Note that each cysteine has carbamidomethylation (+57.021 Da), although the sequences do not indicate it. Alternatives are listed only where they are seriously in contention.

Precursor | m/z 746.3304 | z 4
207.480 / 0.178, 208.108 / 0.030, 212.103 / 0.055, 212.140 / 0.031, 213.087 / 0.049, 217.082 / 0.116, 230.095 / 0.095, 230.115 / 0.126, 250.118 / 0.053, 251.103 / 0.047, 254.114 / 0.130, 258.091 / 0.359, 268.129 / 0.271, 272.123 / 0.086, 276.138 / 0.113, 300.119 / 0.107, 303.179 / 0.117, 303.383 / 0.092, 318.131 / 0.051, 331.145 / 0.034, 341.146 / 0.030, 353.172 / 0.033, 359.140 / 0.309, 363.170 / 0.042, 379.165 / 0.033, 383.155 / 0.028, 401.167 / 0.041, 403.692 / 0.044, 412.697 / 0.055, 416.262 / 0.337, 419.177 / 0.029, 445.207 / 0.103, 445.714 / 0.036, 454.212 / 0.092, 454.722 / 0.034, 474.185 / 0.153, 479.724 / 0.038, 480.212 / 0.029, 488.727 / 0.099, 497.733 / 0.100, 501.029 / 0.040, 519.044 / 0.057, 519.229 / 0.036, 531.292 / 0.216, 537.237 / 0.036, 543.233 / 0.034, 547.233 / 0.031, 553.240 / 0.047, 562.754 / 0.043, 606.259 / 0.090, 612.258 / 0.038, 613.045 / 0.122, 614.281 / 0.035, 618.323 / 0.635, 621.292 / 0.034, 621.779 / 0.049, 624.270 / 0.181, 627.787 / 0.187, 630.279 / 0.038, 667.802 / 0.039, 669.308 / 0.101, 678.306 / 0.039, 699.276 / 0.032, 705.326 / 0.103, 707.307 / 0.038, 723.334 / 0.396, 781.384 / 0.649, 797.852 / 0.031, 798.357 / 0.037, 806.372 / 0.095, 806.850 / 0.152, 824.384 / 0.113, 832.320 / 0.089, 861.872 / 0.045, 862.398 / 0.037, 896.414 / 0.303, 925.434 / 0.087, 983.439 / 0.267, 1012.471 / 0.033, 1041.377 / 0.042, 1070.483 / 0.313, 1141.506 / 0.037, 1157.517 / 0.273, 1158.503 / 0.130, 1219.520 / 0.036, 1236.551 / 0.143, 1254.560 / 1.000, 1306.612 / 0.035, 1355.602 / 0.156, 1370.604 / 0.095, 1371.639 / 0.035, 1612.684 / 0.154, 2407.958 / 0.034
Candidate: M[Oxidation]KSSSSVTTSETQPCTPSSSDYSDLQR, secure, 99%
Theoretical neutral mass: 2981.2866 Da; Error: +2.0 ppm; Species: Homo sapiens; Order taken from the database: M1-K2, P14-C15, Q26-R27
Labelled peaks: y11 (1254.560), y6 (781.384), y5 (618.323), b7 (723.334), int PC (258.091), y3 (416.262), y9 (1070.483), int PCT (359.140), y7 (896.414), y10 (1157.517), y8 (983.439), y4 (531.292), y11²⁺ (627.787), b6 (624.270), y12 (1355.602), y14 (1612.684), int PSSSD (474.185), y14²⁺ (806.850), y11-H2O (1236.551), int PSS-H2O (254.114), int TQ (230.115), y2 (303.179), int SE (217.082), b2 (276.138), b8 (824.384), int TSE-H2O (300.119), b7-H2O (705.326), y12-H2O²⁺ (669.308), b10-H2O²⁺ (497.733), b8-H2O (806.372), int PC-CO (230.095), b13 (1370.604), b9-H2O²⁺ (454.212), b6-H2O (606.259), b9 (925.434), int PSS (272.123), b8²⁺ (412.697), int TQ-H2O (212.103), int TSE (318.131), b12²⁺ (621.779), int YS (251.103), y15-H2O²⁺ (861.872), b8-H2O²⁺ (403.692), b3 (363.170), y12²⁺ (678.306), y14-H2O²⁺ M+1 (798.357), b11 (1141.506), b5 (537.237), b5-H2O (519.229), b13-CH4SO (1306.612), b7-H2O²⁺ (353.172), b10 (1012.471), b2-CH4SO (212.140), y14-H2O²⁺ (797.852), int TTSE (419.177)

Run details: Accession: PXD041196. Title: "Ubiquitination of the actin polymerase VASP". Material from Homo sapiens was analysed. Sample conditions: strain: HEK293; material: immunoprecipitated Myc-VASP gel band; genotype: overexpression of Myc-tagged human VASP; treatment: MG-132; dose: 10 µM; time: 1 h; extract: Myc immunoprecipitation. The protease here was trypsin. The instrument was Q Exactive HF, and the fragmentation method was HCD.